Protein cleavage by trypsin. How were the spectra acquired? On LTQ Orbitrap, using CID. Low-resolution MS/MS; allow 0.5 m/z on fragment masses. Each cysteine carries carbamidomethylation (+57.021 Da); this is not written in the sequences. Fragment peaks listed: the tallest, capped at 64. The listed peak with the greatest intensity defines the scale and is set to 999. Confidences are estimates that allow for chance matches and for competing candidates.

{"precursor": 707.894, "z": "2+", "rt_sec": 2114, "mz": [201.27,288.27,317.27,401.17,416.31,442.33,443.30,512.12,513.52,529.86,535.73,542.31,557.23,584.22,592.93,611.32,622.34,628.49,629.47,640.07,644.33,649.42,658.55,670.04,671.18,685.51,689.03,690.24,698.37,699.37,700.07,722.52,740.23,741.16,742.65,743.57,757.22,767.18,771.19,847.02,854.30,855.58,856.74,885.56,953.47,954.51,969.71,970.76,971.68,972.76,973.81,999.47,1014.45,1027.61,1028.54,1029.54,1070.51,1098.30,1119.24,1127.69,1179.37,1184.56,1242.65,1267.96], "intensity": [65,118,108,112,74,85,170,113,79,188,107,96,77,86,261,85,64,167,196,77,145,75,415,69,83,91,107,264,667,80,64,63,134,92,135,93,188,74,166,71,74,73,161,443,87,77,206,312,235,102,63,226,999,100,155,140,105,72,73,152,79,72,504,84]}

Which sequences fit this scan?
TADIENIEIVVAK (confidence 0.99)

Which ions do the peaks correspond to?
317.27 -> y_3, 416.31 -> y_4, 658.55 -> y_6, 885.56 -> y_8, 443.30 -> y_8++, 1014.45 -> y_9, 1127.69 -> y_10, 1242.65 -> y_11, 288.27 -> b_3, 401.17 -> b_4, 644.33 -> b_6, 757.22 -> b_7, 999.47 -> b_9, 512.12 -> b_5-H2O, 740.23 -> b_7-NH3, 1070.51 -> a_10

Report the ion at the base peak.
For m/z 1014.45, the assignment is y_9: the last 9 residues (ENIEIVVAK), charge 1+.